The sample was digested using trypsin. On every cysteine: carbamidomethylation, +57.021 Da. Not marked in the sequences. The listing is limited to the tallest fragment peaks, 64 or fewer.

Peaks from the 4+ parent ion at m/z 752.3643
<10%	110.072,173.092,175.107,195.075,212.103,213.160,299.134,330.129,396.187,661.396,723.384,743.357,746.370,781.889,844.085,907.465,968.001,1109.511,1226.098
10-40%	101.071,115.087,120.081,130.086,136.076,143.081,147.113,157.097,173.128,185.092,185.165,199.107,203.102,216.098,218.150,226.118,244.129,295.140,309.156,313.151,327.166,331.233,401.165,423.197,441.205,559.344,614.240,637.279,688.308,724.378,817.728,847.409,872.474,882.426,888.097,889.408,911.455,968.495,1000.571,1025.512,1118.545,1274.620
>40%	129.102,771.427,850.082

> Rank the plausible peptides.
AATTNPSQGEDLKMDEGNFKTPDIDLAK
Match confidence: confident, 99%

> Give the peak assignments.
m/z 147.113: y1
m/z 218.150: y2
m/z 331.233: y3
m/z 559.344: y5
m/z 771.427: y7
m/z 872.474: y8
m/z 1000.571: y9
m/z 724.378: y13²⁺
m/z 781.889: y14²⁺
m/z 847.409: y15²⁺
m/z 911.455: y16²⁺
m/z 968.001: y17²⁺
m/z 1025.512: y18²⁺
m/z 1118.545: y20²⁺
m/z 1226.098: y22²⁺
m/z 817.728: y22³⁺
m/z 1274.620: y23²⁺
m/z 850.082: y23³⁺
m/z 888.097: y24³⁺
m/z 143.081: b2
m/z 244.129: b3
m/z 129.102: y1-H2O
m/z 130.086: y1-NH3
m/z 226.118: b3-H2O
m/z 327.166: b4-H2O
m/z 441.205: b5-H2O
m/z 1109.511: b21-H2O²⁺
m/z 115.087: a2
m/z 157.097: int PS-CO
m/z 173.092: int AT
m/z 175.107: int TT-CO
m/z 185.092: int PS
m/z 199.107: int TP
m/z 203.102: int TT
m/z 212.103: int NP
m/z 216.098: int TN
m/z 295.140: int TNP-H2O
m/z 299.134: int NPS
m/z 313.151: int TNP
m/z 614.240: int PSQGED
m/z 101.071: immonium Q
m/z 120.081: immonium F
m/z 968.495: y17²⁺ 13C

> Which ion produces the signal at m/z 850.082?
The ion at m/z 850.082 is y23³⁺, corresponding to the last 23 residues (PSQGEDLKMDEGNFKTPDIDLAK), charge 3+.

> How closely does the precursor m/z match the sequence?
Theoretical m/z = 752.3645, thus error = -0.2 ppm.

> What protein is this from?
Neural cell adhesion molecule 1 (Ncam1, P13595), residues 1010 to 1037.